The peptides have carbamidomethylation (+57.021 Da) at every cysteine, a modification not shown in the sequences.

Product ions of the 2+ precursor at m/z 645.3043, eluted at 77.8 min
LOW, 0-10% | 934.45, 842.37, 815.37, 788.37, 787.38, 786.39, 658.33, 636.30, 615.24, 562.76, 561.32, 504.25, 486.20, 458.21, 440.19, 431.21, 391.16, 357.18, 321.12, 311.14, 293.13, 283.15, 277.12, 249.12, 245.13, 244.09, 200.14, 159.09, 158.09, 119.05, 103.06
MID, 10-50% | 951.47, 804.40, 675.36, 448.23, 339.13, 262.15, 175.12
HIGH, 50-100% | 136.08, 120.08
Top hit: (+27.99)-FYFENLWSR
Posterior probability: 0.85
Other possibilities: none close
Mods: formylation on the N-terminus
Molecular formula: C63H80N14O16
Calculated monoisotopic mass: 1288.5877 Da
Bond coverage: 7 of 8
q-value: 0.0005
Stretches of unproven order: F1-Y2
Labelled peaks: 120.08 = imm(F); 136.08 = imm(Y); 158.09 = y1-NH3; 159.09 = imm(W); 175.12 = y1; 244.09 = int. EN; 245.13 = y2-NH3; 249.12 = int. FE-CO; 262.15 = y2; 277.12 = int. FE; 311.14 = a2; 321.12 = b2-H2O; 339.13 = b2; 357.18 = int. ENL; 391.16 = int. FEN; 431.21 = y3-NH3; 448.23 = y3; 458.21 = a3; 486.20 = b3; 504.25 = int. FENL; 561.32 = y4; 615.24 = b4; 636.30 = parent-H2O²⁺; 658.33 = y5-NH3; 675.36 = y5; 786.39 = y6-H2O; 787.38 = y6-NH3; 804.40 = y6; 842.37 = b6; 934.45 = y7-NH3; 951.47 = y7

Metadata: The study's record names Mus musculus and Rattus norvegicus. Digestion of the proteins employed trypsin. For these spectra the fragmentation method was HCD.